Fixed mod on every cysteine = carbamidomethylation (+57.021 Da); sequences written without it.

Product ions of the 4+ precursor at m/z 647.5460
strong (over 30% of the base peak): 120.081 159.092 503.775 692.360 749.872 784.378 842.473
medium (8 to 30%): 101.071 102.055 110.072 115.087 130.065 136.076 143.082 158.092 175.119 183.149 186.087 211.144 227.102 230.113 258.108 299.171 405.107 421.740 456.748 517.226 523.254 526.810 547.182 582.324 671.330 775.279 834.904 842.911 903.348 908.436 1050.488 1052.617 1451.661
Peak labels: y1 = 175.119 | y7 = 842.473 | y7²⁺ = 421.740 | y9 = 1052.617 | y9²⁺ = 526.810 | y12²⁺ = 692.360 | y13²⁺ = 749.872 | y14²⁺ = 842.911 | b2 = 143.082 | b3 = 258.108 | b5 = 547.182 | b8 = 903.348 | y1-NH3 = 158.092 | y10-H2O²⁺ = 582.324 | a2 = 115.087 | a3 = 230.113 | PI-CO internal = 183.149 | PI internal = 211.144 | EP internal = 227.102 | DCE internal = 405.107 | imm Q = 101.071 | imm E = 102.055 | imm W = 159.092
Peptide: AADCEVEQWDSDEPIPAKELER, fairly confident
Molecular formula: C109H167N29O42S
Share of listed intensity explained: 59%
Organism: Homo sapiens
Precursor neutral mass: 2586.155 Da
Residues whose order the peaks leave open: C4-E5, V6-Q8, S11-E13, P14-I15, P16-E21

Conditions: The analysed material came from Homo sapiens. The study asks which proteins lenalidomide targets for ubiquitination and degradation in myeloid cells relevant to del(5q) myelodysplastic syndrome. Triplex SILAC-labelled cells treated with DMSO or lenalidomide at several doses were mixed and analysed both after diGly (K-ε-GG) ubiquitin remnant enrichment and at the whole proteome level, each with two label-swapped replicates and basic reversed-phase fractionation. Experimental condition: extract: whole proteome; method: triplex SILAC (light/medium/heavy), basic reversed-phase fractionation, Q Exactive; silac mix: light DMSO, medium lenalidomide 1 uM, heavy lenalidomide 10 uM; fraction: 07. The peptides result from digestion with trypsin. Precursors were fragmented using HCD.